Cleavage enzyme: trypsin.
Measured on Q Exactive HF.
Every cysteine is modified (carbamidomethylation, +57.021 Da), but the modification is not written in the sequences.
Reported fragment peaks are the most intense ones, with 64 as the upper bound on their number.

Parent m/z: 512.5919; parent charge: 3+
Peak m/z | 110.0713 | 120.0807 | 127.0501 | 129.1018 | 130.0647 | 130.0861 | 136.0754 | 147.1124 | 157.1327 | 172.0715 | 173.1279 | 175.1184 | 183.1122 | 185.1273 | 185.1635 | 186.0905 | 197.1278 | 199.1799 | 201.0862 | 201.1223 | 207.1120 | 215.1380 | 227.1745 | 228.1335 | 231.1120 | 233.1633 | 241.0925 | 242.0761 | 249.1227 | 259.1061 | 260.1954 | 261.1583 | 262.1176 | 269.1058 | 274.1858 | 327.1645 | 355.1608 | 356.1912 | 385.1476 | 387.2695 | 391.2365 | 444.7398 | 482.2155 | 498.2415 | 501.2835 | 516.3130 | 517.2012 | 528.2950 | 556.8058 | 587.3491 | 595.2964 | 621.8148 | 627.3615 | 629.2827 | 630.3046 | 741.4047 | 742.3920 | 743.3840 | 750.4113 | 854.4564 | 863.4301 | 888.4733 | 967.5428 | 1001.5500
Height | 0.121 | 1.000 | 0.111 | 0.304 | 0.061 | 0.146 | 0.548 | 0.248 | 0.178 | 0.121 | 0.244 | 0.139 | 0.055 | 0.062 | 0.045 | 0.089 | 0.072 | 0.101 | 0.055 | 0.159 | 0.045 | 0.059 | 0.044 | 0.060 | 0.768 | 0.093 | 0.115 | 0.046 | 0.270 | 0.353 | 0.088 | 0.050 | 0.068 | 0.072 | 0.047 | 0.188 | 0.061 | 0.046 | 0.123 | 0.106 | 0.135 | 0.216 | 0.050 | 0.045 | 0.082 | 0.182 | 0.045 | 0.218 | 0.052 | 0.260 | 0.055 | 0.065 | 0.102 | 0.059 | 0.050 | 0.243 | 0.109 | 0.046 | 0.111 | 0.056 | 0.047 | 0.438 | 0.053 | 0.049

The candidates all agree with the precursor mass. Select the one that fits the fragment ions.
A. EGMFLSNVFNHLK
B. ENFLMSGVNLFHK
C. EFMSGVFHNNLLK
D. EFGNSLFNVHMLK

Pick D, EFGNSLFNVHMLK. Matches among the b and y ions: 2 for A, 1 for B, 2 for C and 10 for D.

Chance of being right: 99%
Fragment annotation: imm. H (110.07), imm. F (120.08), y1-H2O (129.10), y1-NH3 (130.09), y1 (147.11), int GN (172.07), int SL-CO (173.13), int SL-H2O (183.11), int SL (201.12), int LF-CO (233.16), a2 (249.12), b2-H2O (259.11), y2 (260.20), int LF (261.16), int FN (262.12), int HM (269.11), y3 (391.24), y7++ (444.74), int NVHM (482.22), int FNVH (498.24), y8++ (501.28), b5-H2O (517.20), y4 (528.30), y11-NH3++ (621.81), y5 (627.36), y6 (741.40), y7 (888.47), y8 (1001.55)